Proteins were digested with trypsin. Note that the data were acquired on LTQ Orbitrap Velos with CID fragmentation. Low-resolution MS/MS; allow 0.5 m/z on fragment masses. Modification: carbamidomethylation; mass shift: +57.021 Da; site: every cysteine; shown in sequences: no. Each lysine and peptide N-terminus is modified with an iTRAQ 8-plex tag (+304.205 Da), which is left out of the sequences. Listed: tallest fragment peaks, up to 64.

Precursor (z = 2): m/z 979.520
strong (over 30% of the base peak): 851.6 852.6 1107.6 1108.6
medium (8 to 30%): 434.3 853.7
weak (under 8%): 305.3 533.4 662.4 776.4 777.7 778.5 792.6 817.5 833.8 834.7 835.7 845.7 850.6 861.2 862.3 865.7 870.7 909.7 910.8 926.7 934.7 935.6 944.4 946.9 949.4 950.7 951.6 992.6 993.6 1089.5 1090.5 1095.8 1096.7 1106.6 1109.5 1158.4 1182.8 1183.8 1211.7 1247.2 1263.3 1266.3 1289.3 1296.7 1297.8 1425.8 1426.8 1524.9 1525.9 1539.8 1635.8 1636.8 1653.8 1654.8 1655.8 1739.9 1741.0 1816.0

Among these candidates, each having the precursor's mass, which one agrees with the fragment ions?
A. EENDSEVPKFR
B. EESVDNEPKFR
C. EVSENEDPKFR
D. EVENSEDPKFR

D, sequence EVENSEDPKFR.

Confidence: 99%
Fragment matches: 305.3 y2-NH3 | 434.3 b1 | 533.4 b2 | 662.4 b3 | 776.4 b4 | 851.6 y4 | 852.6 y4 isotope | 992.6 b6 | 993.6 b6 isotope | 1089.5 b7-H2O | 1090.5 b7-NH3 | 1095.8 y6 | 1107.6 b7 | 1108.6 b7 isotope | 1182.8 y7 | 1183.8 y7 isotope | 1296.7 y8 | 1297.8 y8 isotope | 1425.8 y9 | 1426.8 y9 isotope | 1524.9 y10 | 1525.9 y10 isotope